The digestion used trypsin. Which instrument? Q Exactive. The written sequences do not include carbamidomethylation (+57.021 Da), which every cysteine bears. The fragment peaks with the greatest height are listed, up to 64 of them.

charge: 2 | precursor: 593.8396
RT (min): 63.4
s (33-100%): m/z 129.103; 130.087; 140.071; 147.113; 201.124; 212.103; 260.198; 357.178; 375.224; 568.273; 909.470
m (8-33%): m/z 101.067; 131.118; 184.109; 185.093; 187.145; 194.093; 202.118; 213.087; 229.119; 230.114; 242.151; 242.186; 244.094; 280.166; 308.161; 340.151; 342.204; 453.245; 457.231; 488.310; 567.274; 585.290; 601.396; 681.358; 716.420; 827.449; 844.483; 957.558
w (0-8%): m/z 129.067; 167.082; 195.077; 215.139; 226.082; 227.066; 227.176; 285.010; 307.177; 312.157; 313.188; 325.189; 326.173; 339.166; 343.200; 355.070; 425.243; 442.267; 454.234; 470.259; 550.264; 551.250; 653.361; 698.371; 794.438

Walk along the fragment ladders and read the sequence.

Precursor neutral mass is 1185.665 Da (m/z 593.8396, charge state 2+).

y ladder, read from the C-terminal end, beginning with water plus a proton (19.018):
y1 147.113: +128.095 = K
y2 260.198: +113.085 = L/I
y3 375.224: +115.026 = D
y4 488.310: +113.086 = L/I
y5 601.396: +113.086 = L/I
y6 716.420: +115.024 = D
y7 844.483: +128.063 = Q
y8 957.558: +113.075 = L/I
Step from the last y ion to MH+: 229.11 = possibly Q + T (order not shown)

Stepping through the b ions from the N-terminus, beginning from a proton (1.007):
b2 230.114: +229.107 = possibly Q + T (order not shown)
b3 343.200: +113.086 = L/I

Partial sequence: [gap 229.107]LQDLLDLK. L is written for L/I.

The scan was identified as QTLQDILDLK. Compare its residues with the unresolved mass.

229.107: QT, 229.106 by calculation
Peptide mass: 1185.661 Da (calculated).

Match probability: 0.99
Ion assignments: y1 at 147.113; y2 at 260.198; y3 at 375.224; y4 at 488.310; y5 at 601.396; y6 at 716.420; y7 at 844.483; y8 at 957.558; b2 at 230.114; b3 at 343.200; y1-H2O at 129.103; y1-NH3 at 130.087; y2-H2O at 242.186; y7-NH3 at 827.449; b2-H2O at 212.103; b2-NH3 at 213.087; b3-H2O at 325.189; b3-NH3 at 326.173; b4-H2O at 453.245; b4-NH3 at 454.234; b5-H2O at 568.273; b6-H2O at 681.358; b7-H2O at 794.438; b8-H2O at 909.470; a2 at 202.118; internal-TL-CO at 187.145; internal-DI-CO at 201.124; internal-TL at 215.139; internal-IL at 227.176; internal-DI at 229.119; internal-LQ at 242.151; internal-QD at 244.094; internal-DIL at 342.204; internal-LQD at 357.178; internal-DILD at 457.231; internal-LQDI at 470.259